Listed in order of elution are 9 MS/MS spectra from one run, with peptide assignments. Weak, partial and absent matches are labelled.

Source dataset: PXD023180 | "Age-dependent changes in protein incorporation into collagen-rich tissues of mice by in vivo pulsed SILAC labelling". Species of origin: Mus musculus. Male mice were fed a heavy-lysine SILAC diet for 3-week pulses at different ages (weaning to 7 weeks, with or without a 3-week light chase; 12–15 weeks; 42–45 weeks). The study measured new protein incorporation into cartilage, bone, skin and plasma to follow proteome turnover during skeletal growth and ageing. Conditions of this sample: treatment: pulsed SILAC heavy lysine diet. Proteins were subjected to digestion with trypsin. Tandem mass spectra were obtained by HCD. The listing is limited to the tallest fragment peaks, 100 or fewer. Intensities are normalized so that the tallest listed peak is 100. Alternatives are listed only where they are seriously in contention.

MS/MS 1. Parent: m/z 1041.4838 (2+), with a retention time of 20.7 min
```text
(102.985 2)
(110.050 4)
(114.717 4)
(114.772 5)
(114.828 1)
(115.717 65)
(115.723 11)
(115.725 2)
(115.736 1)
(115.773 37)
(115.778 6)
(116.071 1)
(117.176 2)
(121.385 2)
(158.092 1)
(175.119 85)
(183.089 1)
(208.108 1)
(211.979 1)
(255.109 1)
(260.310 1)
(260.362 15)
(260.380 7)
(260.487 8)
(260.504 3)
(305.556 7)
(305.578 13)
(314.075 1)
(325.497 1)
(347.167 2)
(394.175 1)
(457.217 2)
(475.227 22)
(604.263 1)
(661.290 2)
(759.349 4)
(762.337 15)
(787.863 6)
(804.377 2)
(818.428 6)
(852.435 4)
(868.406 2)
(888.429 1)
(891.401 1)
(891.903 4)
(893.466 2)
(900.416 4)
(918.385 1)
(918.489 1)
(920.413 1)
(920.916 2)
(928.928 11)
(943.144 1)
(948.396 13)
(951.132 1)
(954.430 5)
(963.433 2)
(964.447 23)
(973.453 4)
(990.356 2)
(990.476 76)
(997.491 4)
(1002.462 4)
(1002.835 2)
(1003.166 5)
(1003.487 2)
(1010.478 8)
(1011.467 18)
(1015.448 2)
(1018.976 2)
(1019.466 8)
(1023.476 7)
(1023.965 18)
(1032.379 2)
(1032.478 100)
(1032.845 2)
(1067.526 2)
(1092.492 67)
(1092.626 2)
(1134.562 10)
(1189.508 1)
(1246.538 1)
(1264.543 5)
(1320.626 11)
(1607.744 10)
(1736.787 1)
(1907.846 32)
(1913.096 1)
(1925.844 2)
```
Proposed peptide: unidentified

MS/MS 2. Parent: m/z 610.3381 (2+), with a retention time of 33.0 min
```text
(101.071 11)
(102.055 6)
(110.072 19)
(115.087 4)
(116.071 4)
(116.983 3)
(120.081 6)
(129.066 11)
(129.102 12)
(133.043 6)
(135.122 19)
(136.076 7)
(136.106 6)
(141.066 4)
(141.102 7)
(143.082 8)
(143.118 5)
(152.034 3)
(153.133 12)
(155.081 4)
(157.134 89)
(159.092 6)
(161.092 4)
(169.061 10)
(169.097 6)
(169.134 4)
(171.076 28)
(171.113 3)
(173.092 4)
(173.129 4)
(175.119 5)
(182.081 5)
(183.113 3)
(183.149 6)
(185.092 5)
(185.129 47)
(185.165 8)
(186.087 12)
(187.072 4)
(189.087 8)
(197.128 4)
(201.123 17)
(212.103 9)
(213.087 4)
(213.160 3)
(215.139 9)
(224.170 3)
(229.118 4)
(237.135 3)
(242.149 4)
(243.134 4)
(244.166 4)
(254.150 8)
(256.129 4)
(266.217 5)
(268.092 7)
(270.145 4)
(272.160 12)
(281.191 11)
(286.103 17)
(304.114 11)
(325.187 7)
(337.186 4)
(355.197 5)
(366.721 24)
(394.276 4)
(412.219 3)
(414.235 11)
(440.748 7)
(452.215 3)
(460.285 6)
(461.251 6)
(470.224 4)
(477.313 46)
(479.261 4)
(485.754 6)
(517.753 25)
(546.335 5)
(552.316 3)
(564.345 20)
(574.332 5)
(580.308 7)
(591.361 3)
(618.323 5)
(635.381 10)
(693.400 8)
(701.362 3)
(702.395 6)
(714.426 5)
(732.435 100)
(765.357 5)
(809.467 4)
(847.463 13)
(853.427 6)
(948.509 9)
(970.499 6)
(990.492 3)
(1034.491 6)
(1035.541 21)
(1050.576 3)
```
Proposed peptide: ALSTDPASPNLK[Label:13C(6)] (confidence 90%)
Error: +5.3 ppm
Share of listed intensity explained: 62%
Backbone bonds with an ion: 9 of 11
Fragment matches:
- y7, 732.435
- a2, 157.134
- b2, 185.129
- y4, 477.313
- int(ST-H2O), 171.076
- y7(2+), 366.721
- y10, 1035.541
- y5, 564.345
- y1-H2O, 135.122
- int(STD-H2O), 286.103
- int(LS), 201.123
- y8, 847.463
- b3, 272.160
- y1, 153.133
- int(STD), 304.114
- y6, 635.381
- int(PN), 212.103
- y9, 948.509
- b3-H2O, 254.150
- int(ST), 189.087
- int(PNL), 325.187
- int(PASPNL), 580.308
- int(PA-CO), 141.102
- int(PA), 169.097
- y1-NH3, 136.106
- y4-NH3, 460.285
- int(SP), 185.092
- y5-H2O, 546.335
- y2, 266.217
- y7-H2O, 714.426
- b4-H2O, 355.197
- b5-H2O, 470.224
- a3, 244.166
- int(DP), 213.087
- int(ST-CO), 161.092
- int(LS-CO), 173.129
- int(PAS), 256.129
- int(LS-H2O), 183.113
- int(SPNL), 412.219

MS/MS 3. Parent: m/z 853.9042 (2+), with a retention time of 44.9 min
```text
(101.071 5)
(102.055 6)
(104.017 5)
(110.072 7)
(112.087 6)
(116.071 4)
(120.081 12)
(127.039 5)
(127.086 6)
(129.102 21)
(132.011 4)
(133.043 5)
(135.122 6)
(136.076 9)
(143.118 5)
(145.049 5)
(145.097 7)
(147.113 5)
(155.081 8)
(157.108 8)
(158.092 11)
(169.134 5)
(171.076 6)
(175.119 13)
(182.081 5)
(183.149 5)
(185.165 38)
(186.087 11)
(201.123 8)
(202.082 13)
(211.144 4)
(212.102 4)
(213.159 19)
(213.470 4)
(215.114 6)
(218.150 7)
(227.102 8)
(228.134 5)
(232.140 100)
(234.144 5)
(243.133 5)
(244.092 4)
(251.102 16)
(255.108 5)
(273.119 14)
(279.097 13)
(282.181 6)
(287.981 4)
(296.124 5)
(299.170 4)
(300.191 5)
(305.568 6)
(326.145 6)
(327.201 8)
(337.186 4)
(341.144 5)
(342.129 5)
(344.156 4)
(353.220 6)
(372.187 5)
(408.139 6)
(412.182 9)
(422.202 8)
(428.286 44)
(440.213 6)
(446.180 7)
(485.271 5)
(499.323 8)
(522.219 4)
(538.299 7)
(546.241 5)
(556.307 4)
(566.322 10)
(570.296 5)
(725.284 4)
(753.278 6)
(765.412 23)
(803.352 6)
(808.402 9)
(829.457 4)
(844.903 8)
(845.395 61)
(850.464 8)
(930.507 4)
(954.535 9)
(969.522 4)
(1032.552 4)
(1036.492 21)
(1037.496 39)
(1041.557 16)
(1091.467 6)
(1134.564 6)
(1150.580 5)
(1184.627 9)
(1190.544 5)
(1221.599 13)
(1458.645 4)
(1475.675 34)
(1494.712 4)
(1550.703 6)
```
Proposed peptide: RC[Carbamidomethyl]EC[Carbamidomethyl]FPGLAVGLDGR (confidence 90%)
Error: -5.3 ppm
Share of listed intensity explained: 33%
Backbone bonds with an ion: 7 of 14
Fragment matches:
- y2, 232.140
- precursor-NH3(2+), 845.395
- b13, 1475.675
- y1, 175.119
- imm F, 120.081
- y1-NH3, 158.092
- y10, 954.535
- precursor-H2O(2+), 844.903
- y1-H2O, 157.108
- b3, 446.180
- imm R-NH3, 112.087
- imm E, 102.055
- y14, 1550.703
- b5, 753.278
- y2-NH3, 215.114
- b9, 1091.467
- int(AVG), 228.134
- b10, 1190.544
- b9(2+), 546.241
- imm C(cam), 133.043
- b13-NH3, 1458.645
- a5, 725.284

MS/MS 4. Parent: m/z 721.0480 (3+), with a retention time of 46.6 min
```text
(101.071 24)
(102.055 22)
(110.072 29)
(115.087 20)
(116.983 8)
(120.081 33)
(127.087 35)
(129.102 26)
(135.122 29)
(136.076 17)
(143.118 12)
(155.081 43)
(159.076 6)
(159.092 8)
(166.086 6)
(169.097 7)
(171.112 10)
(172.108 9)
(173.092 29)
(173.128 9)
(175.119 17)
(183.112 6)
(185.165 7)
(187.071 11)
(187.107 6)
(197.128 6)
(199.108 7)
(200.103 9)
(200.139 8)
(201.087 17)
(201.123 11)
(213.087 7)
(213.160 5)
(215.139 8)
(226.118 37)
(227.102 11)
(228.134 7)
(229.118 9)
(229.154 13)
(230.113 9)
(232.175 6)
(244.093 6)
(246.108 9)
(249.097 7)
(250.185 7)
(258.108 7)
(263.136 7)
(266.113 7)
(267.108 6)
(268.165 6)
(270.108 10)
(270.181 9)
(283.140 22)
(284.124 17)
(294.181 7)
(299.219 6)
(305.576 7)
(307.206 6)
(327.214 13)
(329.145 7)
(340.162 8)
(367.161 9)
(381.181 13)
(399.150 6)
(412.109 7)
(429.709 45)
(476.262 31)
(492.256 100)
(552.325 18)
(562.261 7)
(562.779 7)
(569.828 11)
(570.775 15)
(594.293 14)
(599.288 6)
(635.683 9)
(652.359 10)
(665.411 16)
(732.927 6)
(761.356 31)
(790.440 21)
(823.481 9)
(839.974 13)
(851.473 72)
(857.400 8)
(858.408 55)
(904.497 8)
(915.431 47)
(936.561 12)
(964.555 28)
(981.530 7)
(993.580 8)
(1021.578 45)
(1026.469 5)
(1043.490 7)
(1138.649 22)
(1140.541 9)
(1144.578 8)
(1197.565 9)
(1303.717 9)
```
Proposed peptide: RGLPGALGEIGPQGPPGDP[Oxidation]GFR (confidence 30%); else RGLPGALGEIGPQGPP[Oxidation]GDPGFR (confidence 5%)
These differ only in where the modification sits.
Fragment matches (best match):
- y4, 492.256
- b9, 851.473
- y8, 858.408
- y9, 915.431
- y8(2+), 429.709
- b11, 1021.578
- int(PG), 155.081
- int(PQ), 226.118
- int(PG-CO), 127.087
- imm F, 120.081
- y7, 761.356
- b10, 964.555
- imm Q, 101.071
- imm E, 102.055
- int(GPQ), 283.140
- b6, 552.325
- y1, 175.119
- b7, 665.411
- y11(2+), 570.775
- b3, 327.214
- y7(2+), 381.181
- int(GL-CO), 143.118
- a10, 936.561
- int(GE), 187.071
- int(GL), 171.112
- int(PGD), 270.108
- b14(2+), 652.359
- int(PPGD), 367.161
- y11, 1140.541
- b14, 1303.717
- y12, 1197.565
- a9, 823.481
- int(GPQG), 340.162
- a11, 993.580
- y11-NH3(2+), 562.261
- y10, 1043.490
- int(GLP), 268.165
- y12(2+), 599.288
- a3, 299.219
- int(GE-CO), 159.076
- y10-NH3, 1026.469

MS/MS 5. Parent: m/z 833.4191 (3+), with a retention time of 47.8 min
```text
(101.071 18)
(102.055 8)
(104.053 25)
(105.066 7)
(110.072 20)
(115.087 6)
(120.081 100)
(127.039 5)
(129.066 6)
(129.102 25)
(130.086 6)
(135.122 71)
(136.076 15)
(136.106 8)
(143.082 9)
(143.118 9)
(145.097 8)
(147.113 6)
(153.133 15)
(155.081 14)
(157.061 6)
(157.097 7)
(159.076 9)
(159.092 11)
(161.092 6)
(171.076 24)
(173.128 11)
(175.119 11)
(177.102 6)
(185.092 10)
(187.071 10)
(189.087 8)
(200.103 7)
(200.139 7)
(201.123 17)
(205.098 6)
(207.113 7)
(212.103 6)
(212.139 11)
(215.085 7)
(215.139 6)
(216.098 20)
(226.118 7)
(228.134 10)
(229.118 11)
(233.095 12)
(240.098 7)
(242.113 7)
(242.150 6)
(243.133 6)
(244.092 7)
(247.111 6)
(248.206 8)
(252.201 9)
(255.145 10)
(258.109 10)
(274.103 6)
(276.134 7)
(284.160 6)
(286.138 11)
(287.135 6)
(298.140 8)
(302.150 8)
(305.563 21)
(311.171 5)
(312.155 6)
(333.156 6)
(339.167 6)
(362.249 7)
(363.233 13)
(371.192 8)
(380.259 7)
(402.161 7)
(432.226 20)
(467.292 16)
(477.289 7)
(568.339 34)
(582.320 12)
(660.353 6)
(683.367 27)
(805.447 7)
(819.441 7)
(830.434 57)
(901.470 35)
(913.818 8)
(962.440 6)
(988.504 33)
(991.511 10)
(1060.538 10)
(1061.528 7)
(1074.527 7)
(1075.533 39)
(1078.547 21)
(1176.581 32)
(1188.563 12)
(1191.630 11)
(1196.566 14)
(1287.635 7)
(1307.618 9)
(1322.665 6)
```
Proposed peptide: LK[Label:13C(6)]DLNSQADSLMTSSAFDTSQVK[Label:13C(6)] (confidence 99%)
Error: -2.2 ppm
Share of listed intensity explained: 63%
Backbone bonds with an ion: 17 of 22
Fragment matches:
- imm F, 120.081
- y1-H2O, 135.122
- y7, 830.434
- y10, 1075.533
- y8, 901.470
- y5, 568.339
- y9, 988.504
- y11, 1176.581
- y6, 683.367
- imm M, 104.053
- int(TS-H2O), 171.076
- b10, 1078.547
- int(SQ), 216.098
- imm Q, 101.071
- int(SL), 201.123
- y4, 467.292
- y1, 153.133
- b3, 363.233
- int(MT), 233.095
- b11, 1191.630
- int(DL), 229.118
- int(SL-CO), 173.128
- b10-H2O, 1060.538
- int(LN), 228.134
- b9, 991.511
- int(AD), 187.071
- y2, 252.201
- y12, 1307.618
- int(SA), 159.076
- b2, 248.206
- int(TS), 189.087
- y1-NH3, 136.106
- y3, 380.259
- y3-H2O, 362.249
- b10-NH3, 1061.528
- int(LN-CO), 200.139
- int(SQAD), 402.161
- b7, 805.447
- int(MT-H2O), 215.085
- int(QA), 200.103
- int(TS-CO), 161.092
- int(MT-CO), 205.098
- b12, 1322.665
- int(SQA), 287.135
- int(ADS), 274.103

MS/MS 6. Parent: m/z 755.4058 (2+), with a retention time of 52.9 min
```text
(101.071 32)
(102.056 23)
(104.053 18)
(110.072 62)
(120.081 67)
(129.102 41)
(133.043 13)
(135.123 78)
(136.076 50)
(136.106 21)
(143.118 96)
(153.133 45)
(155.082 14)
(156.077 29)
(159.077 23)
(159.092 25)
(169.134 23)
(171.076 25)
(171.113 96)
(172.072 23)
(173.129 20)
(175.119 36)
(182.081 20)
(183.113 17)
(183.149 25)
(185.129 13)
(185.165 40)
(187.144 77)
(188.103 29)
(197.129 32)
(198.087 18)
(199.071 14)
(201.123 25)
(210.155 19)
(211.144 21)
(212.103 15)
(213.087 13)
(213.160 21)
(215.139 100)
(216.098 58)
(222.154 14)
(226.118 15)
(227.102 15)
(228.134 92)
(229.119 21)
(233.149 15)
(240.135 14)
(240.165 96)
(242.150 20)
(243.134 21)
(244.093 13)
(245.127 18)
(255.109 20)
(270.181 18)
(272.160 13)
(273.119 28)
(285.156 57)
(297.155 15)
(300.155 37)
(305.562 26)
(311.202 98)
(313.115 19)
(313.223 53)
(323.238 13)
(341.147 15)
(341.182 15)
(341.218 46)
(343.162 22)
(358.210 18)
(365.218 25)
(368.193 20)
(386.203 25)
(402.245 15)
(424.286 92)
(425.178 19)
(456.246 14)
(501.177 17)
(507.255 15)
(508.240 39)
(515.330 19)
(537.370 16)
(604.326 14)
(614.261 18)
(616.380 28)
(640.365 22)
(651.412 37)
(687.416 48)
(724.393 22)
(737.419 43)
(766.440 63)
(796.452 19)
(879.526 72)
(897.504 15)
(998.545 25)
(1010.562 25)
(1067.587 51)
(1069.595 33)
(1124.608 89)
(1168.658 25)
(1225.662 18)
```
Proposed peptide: IGNTGGMLDNILASK[Label:13C(6)] (confidence 99%)
Error: +0.4 ppm
Share of listed intensity explained: 43%
Backbone bonds with an ion: 13 of 14
Fragment matches:
- y3, 311.202
- b2, 171.113
- y2, 240.165
- a2, 143.118
- y4, 424.286
- y11, 1124.608
- y1-H2O, 135.123
- y8, 879.526
- y7, 766.440
- int(TGG), 216.098
- b3, 285.156
- y10, 1067.587
- int(NIL), 341.218
- y1, 153.133
- y6, 651.412
- int(GNT), 273.119
- b4, 386.203
- y9, 1010.562
- int(LDN), 343.162
- y1-NH3, 136.106
- int(GNT-H2O), 255.109
- b4-H2O, 368.193
- a4, 358.210
- y12, 1225.662
- int(TGG-H2O), 198.087
- imm M, 104.053
- b7-NH3, 614.261
- y5, 537.370
- int(LDNI), 456.246
- y12-H2O(2+), 604.326
- y2-H2O, 222.154
- int(LAS), 272.160

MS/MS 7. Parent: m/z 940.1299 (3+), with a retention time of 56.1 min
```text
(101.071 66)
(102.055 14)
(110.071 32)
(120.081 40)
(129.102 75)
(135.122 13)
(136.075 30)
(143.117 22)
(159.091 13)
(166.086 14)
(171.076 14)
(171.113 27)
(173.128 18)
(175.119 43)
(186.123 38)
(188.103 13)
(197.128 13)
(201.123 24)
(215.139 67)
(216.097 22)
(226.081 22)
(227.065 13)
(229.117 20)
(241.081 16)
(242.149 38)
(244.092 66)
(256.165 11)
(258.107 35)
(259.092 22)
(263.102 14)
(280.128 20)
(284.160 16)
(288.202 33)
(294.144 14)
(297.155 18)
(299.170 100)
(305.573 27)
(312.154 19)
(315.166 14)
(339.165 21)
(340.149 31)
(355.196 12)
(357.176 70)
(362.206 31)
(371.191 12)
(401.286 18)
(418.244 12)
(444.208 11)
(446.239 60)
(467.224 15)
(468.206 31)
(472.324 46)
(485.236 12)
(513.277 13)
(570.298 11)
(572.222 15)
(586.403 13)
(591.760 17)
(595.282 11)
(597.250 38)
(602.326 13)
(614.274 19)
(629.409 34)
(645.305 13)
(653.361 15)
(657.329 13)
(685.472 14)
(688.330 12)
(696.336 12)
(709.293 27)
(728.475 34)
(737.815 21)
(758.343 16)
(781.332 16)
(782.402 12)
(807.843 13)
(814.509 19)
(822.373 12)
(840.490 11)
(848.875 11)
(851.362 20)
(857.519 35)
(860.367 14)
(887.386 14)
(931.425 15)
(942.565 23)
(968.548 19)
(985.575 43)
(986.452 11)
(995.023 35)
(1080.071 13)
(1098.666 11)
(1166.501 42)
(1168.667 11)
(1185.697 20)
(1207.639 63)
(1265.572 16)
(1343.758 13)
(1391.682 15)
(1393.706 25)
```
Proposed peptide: GKEEMLNQHDYESASLQ[Deamidated]EVRALLR selected as M+1 (confidence 90%)
Share of listed intensity explained: 25%
Backbone bonds with an ion: 14 of 23
Fragment matches:
- imm Q, 101.071
- y4, 472.324
- y8, 985.575
- y1, 175.119
- b2, 186.123
- y2, 288.202
- imm H, 110.071
- imm Y, 136.075
- b12(2+), 737.815
- b15-H2O(2+), 851.362
- y10, 1185.697
- y8-NH3, 968.548
- y3, 401.286
- b3-H2O, 297.155
- b10(2+), 591.760
- b13(2+), 781.332
- b3, 315.166
- b15(2+), 860.367
- imm E, 102.055
- y12, 1343.758
- b14-H2O(2+), 807.843
- b6, 688.330
- y10-NH3, 1168.667
- b4, 444.208
- y9, 1098.666

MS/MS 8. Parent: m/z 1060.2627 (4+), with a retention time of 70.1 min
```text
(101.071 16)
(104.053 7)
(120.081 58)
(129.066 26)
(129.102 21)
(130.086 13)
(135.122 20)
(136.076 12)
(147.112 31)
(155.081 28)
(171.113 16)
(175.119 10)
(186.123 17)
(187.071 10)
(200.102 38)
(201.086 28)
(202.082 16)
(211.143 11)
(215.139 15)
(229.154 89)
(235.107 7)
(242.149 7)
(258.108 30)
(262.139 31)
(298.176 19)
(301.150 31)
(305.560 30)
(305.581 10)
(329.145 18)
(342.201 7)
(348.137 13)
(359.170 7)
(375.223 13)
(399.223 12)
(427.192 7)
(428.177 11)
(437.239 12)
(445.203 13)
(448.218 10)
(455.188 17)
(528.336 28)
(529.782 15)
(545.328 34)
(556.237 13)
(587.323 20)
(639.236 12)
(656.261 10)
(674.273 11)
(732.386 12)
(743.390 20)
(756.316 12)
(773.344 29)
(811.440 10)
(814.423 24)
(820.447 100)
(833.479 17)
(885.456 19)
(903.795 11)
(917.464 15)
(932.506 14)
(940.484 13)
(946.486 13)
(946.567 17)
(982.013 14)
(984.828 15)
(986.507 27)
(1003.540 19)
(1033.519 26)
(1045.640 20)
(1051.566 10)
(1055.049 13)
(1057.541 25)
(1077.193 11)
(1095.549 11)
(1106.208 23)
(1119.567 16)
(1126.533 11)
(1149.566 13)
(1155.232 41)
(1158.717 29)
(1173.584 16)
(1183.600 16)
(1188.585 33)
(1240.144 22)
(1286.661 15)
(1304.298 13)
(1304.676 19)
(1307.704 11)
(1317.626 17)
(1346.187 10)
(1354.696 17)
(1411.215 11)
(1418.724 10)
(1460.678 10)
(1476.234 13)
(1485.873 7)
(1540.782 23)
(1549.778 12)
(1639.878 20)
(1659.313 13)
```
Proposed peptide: AGAEGSSNVFSMFDQTQIQEFKEAFTVIDQNRDGIIDK selected as M+2 (confidence 99%)
Share of listed intensity explained: 40%
Backbone bonds with an ion: 23 of 37
Fragment matches:
- imm F, 120.081
- y29(3+), 1155.232
- b3, 200.102
- y5, 545.328
- y1, 147.112
- y2, 262.139
- a4, 301.150
- int(GAE), 258.108
- b9, 773.344
- y26(3+), 1033.519
- b2, 129.066
- y28(3+), 1106.208
- y21(2+), 1240.144
- y1-H2O, 129.102
- b4, 329.145
- y23(2+), 1354.696
- b6-H2O, 455.188
- y20(2+), 1183.600
- a2, 101.071
- y10, 1173.584
- y19(2+), 1119.567
- y16(2+), 917.464
- y9(2+), 529.782
- y11, 1286.661
- y25(2+), 1476.234
- y1-NH3, 130.086
- y18(2+), 1055.049
- y3, 375.223
- int(DGII), 399.223
- y26(2+), 1549.778
- b9-NH3, 756.316
- y27(3+), 1077.193
- b8, 674.273
- b8-H2O, 656.261
- y23-NH3(2+), 1346.187
- y24(2+), 1418.724
- int(SNVF), 448.218
- imm M, 104.053
- int(IID), 342.201

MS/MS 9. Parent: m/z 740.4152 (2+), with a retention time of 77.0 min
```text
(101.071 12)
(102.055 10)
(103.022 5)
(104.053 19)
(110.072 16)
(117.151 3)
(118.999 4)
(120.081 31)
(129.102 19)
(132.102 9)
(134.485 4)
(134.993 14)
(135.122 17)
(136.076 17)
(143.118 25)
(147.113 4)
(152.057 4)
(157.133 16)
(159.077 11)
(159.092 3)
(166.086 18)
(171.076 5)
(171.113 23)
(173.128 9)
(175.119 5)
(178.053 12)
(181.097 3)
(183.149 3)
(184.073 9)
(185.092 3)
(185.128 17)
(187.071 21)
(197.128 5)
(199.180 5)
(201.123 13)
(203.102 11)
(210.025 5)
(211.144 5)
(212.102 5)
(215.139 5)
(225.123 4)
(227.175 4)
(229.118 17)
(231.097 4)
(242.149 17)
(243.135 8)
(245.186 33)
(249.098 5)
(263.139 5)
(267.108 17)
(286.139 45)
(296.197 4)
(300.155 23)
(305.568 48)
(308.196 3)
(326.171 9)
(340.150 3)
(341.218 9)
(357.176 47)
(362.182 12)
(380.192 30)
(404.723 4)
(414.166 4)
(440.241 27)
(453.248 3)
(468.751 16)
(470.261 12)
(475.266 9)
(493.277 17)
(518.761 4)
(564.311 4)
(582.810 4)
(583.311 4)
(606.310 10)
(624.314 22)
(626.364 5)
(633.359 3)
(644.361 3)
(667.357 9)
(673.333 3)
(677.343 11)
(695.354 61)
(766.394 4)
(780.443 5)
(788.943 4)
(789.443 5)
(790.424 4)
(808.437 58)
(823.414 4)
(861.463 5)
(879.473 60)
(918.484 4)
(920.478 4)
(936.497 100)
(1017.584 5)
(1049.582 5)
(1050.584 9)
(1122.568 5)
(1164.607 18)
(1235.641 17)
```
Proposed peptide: EHLLMALAGIDALL (confidence 99%)
Error: -0.6 ppm
Share of listed intensity explained: 68%
Backbone bonds with an ion: 12 of 13
Fragment matches:
- b9, 936.497
- b6, 695.354
- b8, 879.473
- b7, 808.437
- int(AGID), 357.176
- int(GID), 286.139
- y2, 245.186
- b3, 380.192
- b8(2+), 440.241
- int(GI-CO), 143.118
- int(IDA), 300.155
- int(GI), 171.113
- b5, 624.314
- int(DA), 187.071
- imm M, 104.053
- b11, 1164.607
- b12, 1235.641
- int(ID), 229.118
- int(LAG), 242.149
- int(AL), 185.128
- b2, 267.108
- b4, 493.277
- b9(2+), 468.751
- int(AL-CO), 157.133
- imm H, 110.072
- int(ID-CO), 201.123
- b3-H2O, 362.182
- int(DA-CO), 159.077
- b6-H2O, 677.343
- a1, 102.055
- b5-H2O, 606.310
- y1, 132.102
- b4-H2O, 475.266
- a6, 667.357
- b2-H2O, 249.098
- a7, 780.443
- b8-H2O, 861.463
- b10, 1049.582
- b11(2+) isotope, 583.311
- b11(2+), 582.810
- b7(2+), 404.723
- b9-H2O, 918.484
- b7-H2O, 790.424
- y2-H2O, 227.175